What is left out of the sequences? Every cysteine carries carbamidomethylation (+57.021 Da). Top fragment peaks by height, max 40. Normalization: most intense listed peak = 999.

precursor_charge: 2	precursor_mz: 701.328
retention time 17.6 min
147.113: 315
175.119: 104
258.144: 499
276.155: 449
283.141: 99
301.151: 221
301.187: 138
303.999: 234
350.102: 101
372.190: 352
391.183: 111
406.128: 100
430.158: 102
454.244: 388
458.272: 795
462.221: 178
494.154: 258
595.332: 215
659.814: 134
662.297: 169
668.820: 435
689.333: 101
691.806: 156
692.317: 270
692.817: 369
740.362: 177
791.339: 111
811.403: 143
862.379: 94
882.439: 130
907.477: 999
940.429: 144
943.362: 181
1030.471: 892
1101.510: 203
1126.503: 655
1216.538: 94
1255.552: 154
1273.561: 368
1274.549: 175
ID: KGDAPAAEAEAN[+0.9840]EK
Match confidence: secure
Modifications: deamidation on N12 | Molecular formula: C57H92N16O25 | Theoretical neutral mass: 1400.6420 Da | Explained intensity: 56% | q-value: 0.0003 | Protein match: Neuromodulin (GAP43, P06836) | Organism: Bos taurus | Measured neutral mass: 1400.641 Da | Residues the ladder does not order: P5-A6
Fragment assignments: y1 +K 147.113, y2 +E 276.155, y3 +N[+0.9840] 391.183, y4 +A 462.221, y6 +AE 662.297, y7 +E 791.339, y8 +A 862.379, y10 +PA 1030.471, y11 +A 1101.510, y12 +D 1216.538, y13 +G 1273.561, b3 +KGD 301.151, b4 +A 372.190, b8 740.362, b9 +A 811.403, b10 +E 940.429, b12 +AN[+0.9840] 1126.503, b13 +E 1255.552, y2-H2O 258.144, b3-H2O 283.141, prec-H2O++ 692.317, prec-NH3++ 692.817

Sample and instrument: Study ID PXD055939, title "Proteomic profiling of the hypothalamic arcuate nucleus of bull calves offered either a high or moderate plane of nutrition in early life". Sample: Bos taurus. Sample conditions: material: hypothalamic arcuate nucleus. Cleavage enzyme: trypsin. Spectra were acquired by HCD fragmentation; the instrument was Q Exactive HF.